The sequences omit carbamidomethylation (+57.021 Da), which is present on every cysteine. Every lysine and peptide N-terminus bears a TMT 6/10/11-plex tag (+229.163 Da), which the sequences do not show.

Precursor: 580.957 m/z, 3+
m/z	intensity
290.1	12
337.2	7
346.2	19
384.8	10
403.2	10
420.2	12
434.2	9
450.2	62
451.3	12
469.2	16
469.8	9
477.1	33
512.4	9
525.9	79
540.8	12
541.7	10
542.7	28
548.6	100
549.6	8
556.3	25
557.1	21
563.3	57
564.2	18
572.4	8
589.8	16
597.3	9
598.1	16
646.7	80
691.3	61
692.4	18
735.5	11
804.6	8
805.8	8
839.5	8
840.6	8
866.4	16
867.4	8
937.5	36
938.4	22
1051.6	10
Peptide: NLS(+79.97)LEAIQLCDR
Est. probability: 99%
Molecular formula: C67[13C]4H123N19[15N]O26PS | Calculated mass: 1739.8480 Da | Bonds covered: 6 of 11 | Protein's organism: Mus musculus | Neutral mass: 1739.849 Da
Fragment ions:
290.1 → y2
337.2 → y5-H2O^2+
346.2 → y5^2+
420.2 → b6-H3PO4^2+
450.2 → y3
451.3 → y3 M+1
469.2 → b6^2+
477.1 → b7-H3PO4^2+
525.9 → b7^2+
540.8 → b8-H3PO4^2+
548.6 → parent-H3PO4^3+
563.3 → y4
564.2 → y4 M+1
589.8 → b8^2+
597.3 → b9-H3PO4^2+
646.7 → b9^2+
691.3 → y5
692.4 → y5 M+1
804.6 → y6
839.5 → b6-H3PO4
866.4 → b5
867.4 → b5 M+1
937.5 → b6
938.4 → b6 M+1

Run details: The sample is from Mus musculus. Striatum lysed in RIPA, acetone precipitated, reduced/alkylated, trypsin digested, TMT labelled and pooled; phosphopeptides enriched with Fe-NTA; nanoLC on PepMap C18 (240 min gradient), Orbitrap Fusion SPS-MS3. Experimental condition: material: striatum; treatment: L-DOPA; extract: phosphopeptide enrichment (Fe-NTA). Digested with trypsin. The spectra come from Orbitrap Fusion, and fragmentation was by CID. Low-resolution MS/MS; allow 0.5 m/z on fragment masses.